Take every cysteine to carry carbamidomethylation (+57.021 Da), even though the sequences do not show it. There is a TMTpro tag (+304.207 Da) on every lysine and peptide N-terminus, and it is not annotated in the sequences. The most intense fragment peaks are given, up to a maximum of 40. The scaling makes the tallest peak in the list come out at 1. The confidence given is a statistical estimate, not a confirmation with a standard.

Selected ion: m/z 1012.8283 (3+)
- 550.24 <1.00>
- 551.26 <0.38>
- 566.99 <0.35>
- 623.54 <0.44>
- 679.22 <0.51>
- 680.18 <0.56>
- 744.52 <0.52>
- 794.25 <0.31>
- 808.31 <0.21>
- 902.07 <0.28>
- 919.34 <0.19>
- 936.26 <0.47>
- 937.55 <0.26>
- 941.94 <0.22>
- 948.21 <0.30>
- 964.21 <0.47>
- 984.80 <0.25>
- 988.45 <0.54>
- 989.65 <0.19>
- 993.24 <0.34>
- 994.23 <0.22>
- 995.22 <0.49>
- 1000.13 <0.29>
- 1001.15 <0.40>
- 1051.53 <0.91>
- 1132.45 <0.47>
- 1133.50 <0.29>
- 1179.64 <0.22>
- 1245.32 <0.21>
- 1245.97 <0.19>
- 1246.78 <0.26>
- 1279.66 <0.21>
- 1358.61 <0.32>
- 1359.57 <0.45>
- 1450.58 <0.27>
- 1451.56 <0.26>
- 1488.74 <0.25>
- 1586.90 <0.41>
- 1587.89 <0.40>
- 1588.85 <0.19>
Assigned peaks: 550.24 = y4, 679.22 = y5 +E, 808.31 = y6 +E, 936.26 = y7 +Q, 1279.66 = y10 +EN[Deamidated]V, 1450.58 = y12 +NG, 1245.97 = y21++, 1132.45 = b8, 1358.61 = b10 +II, 1586.90 = b12 +EV, 794.25 = b12++, 1179.64 = b19++, 919.34 = y7-NH3, 551.26 = y4 isotope, 1133.50 = b8 isotope, 1451.56 = y12 isotope, 1587.89 = b12 isotope
Top candidate: AGLENEDVIIEVNGEN[Deamidated]VQEEPYDR
Match confidence: 0.30
Other contenders: AGLENEDVIIEVN[Deamidated]GENVQEEPYDR 0.20; AGLEN[Deamidated]EDVIIEVNGENVQEEPYDR 0.10; none of these 0.40
Observed mass: 3035.463 Da

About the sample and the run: Biological source: Mus musculus. Proteins were subjected to digestion with trypsin. The spectra were recorded with CID fragmentation. Fragment tolerance: 0.5 m/z.